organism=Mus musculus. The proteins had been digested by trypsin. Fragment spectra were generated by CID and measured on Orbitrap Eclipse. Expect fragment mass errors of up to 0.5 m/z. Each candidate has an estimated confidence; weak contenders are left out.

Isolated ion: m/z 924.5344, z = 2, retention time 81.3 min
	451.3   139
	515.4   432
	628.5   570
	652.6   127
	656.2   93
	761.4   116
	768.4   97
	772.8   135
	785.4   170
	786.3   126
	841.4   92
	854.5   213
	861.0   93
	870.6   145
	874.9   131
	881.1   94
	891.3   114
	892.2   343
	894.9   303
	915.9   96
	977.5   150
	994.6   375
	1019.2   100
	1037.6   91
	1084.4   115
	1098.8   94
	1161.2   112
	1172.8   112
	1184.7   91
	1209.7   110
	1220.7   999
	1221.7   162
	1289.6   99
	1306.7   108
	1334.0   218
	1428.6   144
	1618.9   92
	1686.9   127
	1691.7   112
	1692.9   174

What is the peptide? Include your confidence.
[TMTpro]-PLLPEPEETSK[TMTpro]
Conf.: 99%
Could also be: n/a

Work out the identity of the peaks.
y1: 451.3
b2: 515.4
b3: 628.5
y4: 768.4
b5: 854.5
parent-18^2: 915.9
y6-17: 977.5
y6: 994.6
b8: 1209.7
y8: 1220.7
y8 13C: 1221.7

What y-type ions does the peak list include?
y1, y4, y6 and y8.

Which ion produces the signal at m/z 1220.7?
m/z 1220.7 is due to y8, that is, the last 8 residues (PEPEETSK), charge 1+.